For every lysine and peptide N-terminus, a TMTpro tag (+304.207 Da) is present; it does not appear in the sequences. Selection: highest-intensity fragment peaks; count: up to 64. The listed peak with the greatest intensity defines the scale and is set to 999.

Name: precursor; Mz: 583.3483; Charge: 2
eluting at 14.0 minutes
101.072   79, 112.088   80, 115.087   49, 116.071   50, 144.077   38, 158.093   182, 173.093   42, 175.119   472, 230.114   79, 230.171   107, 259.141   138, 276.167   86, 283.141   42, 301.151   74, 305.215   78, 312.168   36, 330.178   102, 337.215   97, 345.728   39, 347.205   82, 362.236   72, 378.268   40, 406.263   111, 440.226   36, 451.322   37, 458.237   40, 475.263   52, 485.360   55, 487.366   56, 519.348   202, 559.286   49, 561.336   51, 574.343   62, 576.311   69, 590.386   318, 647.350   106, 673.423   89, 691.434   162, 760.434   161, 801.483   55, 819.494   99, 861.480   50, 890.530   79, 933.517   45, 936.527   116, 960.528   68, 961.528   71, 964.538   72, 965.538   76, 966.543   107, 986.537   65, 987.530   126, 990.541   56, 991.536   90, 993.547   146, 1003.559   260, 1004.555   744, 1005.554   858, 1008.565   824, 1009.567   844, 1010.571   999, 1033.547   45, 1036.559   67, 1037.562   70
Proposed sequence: TLATQATR [near certain]
Mods: only the fixed ones
Calculated mass: 1164.6787 Da
Intensity explained: 32%
Bond coverage: 7 of 7
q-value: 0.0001
Protein match: ADP-ribosylation factor GTPase-activating protein 3 (Arfgap3, Q9D8S3)
Stretches of unproven order: none
Peak assignments: 101.072 (Q immonium), 112.088 (R-NH3 immonium), 158.093 (y1-NH3), 175.119 (y1), 259.141 (y2-NH3), 276.167 (y2), 283.141 (internal-ATQ-H2O), 301.151 (internal-ATQ), 305.215 (tag ion), 330.178 (y3-NH3), 347.205 (y3), 378.268 (a1), 406.263 (b1), 458.237 (y4-NH3), 475.263 (y4), 519.348 (b2), 559.286 (y5-NH3), 574.343 (parent-H2O^2), 576.311 (y5), 590.386 (b3), 647.350 (y6), 673.423 (b4-H2O), 691.434 (b4), 760.434 (y7), 801.483 (b5-H2O), 819.494 (b5), 890.530 (b6)

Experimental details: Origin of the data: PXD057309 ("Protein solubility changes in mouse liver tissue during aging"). The sample was sourced from Mus musculus. The sample: run type: fraction series; material: liver; fraction: 31. Proteolysis was carried out with trypsin. Spectra from Orbitrap Exploris 480, fragmentation method HCD.